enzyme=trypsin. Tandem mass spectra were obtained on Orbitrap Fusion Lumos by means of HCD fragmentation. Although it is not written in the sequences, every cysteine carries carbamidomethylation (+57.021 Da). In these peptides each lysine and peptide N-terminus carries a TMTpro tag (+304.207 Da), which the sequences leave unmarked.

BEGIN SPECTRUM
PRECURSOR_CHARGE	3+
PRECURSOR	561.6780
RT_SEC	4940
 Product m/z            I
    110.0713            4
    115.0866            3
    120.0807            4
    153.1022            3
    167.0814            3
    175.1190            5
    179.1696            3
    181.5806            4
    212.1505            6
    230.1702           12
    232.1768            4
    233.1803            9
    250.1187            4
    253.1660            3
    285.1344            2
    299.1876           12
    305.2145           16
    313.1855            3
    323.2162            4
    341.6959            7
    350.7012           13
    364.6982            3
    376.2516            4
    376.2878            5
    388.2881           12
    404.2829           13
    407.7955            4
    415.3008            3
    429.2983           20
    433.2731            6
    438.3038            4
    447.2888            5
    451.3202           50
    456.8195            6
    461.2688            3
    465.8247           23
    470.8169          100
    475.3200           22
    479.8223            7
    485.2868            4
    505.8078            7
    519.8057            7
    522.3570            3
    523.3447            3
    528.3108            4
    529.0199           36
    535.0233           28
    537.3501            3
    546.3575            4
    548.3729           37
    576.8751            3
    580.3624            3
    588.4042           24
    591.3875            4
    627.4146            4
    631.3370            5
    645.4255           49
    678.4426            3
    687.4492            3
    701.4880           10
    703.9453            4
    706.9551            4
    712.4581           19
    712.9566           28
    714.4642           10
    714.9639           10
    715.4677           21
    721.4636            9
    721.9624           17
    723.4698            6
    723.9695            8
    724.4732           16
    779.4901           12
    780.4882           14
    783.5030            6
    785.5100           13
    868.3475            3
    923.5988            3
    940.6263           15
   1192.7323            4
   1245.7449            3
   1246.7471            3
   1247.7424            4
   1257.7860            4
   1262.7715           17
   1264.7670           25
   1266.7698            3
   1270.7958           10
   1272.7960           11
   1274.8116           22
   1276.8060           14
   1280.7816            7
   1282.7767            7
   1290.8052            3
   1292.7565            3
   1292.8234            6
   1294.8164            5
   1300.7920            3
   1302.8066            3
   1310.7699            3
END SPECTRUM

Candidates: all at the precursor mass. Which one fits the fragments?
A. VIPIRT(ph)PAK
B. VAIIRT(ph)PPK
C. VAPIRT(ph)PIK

B
Match counts for b and y ions: 3 for A, 10 for B and 3 for C.

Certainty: 0.99
Labelled peaks: 470.8169 b6-H3PO4^2; 451.3202 y1; 645.4255 y3; 548.3729 y2; 529.0199 p-H3PO4^3; 588.4042 b3; 475.3200 b2; 429.2983 b5^2; 305.2145 cleaved tag; 940.6263 b6-H3PO4; 404.2829 b1; 701.4880 b4; 519.8057 b6^2; 376.2878 a1; 323.2162 y3^2; 627.4146 y3-H2O; 591.3875 y8-H3PO4^2